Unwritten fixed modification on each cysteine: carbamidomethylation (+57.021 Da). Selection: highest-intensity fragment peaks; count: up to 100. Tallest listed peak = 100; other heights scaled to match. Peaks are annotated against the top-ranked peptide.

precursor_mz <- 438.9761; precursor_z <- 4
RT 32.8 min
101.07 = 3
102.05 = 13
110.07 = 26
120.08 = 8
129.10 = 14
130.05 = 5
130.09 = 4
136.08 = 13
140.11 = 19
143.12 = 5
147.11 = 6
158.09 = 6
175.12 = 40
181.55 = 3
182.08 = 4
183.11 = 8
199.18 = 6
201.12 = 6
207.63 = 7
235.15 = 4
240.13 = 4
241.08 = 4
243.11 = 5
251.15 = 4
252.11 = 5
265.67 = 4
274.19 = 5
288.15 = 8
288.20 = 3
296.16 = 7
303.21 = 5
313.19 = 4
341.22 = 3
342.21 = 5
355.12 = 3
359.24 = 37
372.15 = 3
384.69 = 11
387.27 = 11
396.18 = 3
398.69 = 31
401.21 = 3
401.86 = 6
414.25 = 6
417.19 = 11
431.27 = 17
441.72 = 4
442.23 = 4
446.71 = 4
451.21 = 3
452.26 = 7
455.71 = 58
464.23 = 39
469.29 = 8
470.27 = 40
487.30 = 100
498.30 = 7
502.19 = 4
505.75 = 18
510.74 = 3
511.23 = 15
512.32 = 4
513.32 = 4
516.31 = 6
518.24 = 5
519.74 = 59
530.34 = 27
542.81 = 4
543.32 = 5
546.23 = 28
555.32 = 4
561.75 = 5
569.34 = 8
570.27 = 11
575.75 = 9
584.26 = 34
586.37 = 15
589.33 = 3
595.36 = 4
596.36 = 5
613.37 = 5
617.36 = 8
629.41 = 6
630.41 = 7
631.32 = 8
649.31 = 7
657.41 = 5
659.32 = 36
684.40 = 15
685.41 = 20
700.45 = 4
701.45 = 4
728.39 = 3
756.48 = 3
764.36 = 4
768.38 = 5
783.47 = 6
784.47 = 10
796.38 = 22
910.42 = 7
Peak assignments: y1 (175.12), y2 (359.24), y3 (487.30), y4 (586.37), b2 (288.15), b3 (417.19), b4 (546.23), b5 (659.32), b6 (796.38), b6++ (398.69), b7 (910.42), b7++ (455.71), b8++ (519.74), b9++ (584.26), y1-NH3 (158.09), y2-NH3 (342.21), y3-H2O (469.29), y3-NH3 (470.27), y4-NH3 (569.34), b7-H2O++ (446.71), b8-H2O++ (510.74), b8-NH3++ (511.23), b9-NH3++ (575.75), a4 (518.24), a5 (631.32), a6 (768.38), internal NQ (243.11), internal LH (251.15), internal HN (252.11), internal QK(+56.03) (313.19), internal NQE (372.15), immonium Q (101.07), immonium E (102.05), immonium H (110.07)
Proposed peptide: RMEELHNQEVQK(+56.03)R
Match confidence: good
Other contenders: none in contention
Calculated monoisotopic mass: 1751.8737 Da
Precursor error: +0.9 ppm
Explained intensity: 58%
Residues the ladder does not order: R1-M2

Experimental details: Organisms in this study: Escherichia coli and Homo sapiens. Live, formaldehyde-fixed or fixed+permeabilized A549 cells labeled with 1 mM NHS ester for 30 min, Tris-quenched, formaldehyde reversed by boiling, SP3 cleanup, trypsin digest, C18 ZipTip; nanoLC C18 50 cm, Orbitrap Eclipse DDA stepped HCD. Sample details: strain: A549; material: cells; treatment: 4% formaldehyde fixation; dose: 1 mM labeling reagent; time: 30 min labeling; medium: Ham's F-12K with 10% FBS. Protein digestion was performed with trypsin. Which instrument and fragmentation? Orbitrap Eclipse and HCD.